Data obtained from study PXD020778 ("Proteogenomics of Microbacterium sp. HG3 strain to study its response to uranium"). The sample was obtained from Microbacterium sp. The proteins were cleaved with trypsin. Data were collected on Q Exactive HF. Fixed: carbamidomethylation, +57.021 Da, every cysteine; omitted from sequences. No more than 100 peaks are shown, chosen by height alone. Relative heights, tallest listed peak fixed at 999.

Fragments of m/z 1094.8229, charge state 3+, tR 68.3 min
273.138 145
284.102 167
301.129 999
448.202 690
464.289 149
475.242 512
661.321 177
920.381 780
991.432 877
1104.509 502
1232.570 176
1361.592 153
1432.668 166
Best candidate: YHFISQQGVEAMSNEEAEQLAGSDADHYR
Estimated probability: 90%
PTMs: none
Cleavages seen: 9 of 28
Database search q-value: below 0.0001
Precursor neutral mass: 3281.447 Da
Residues whose order the peaks leave open: Y1-H2, I4-E16, G22-D26, H27-R29
Assignments: 273.14 (a2), 301.13 (b2), 448.20 (b3), 475.24 (y3), 920.38 (y8), 991.43 (y9), 1104.51 (y10), 1232.57 (y11), 1361.59 (y12), 1432.67 (y13)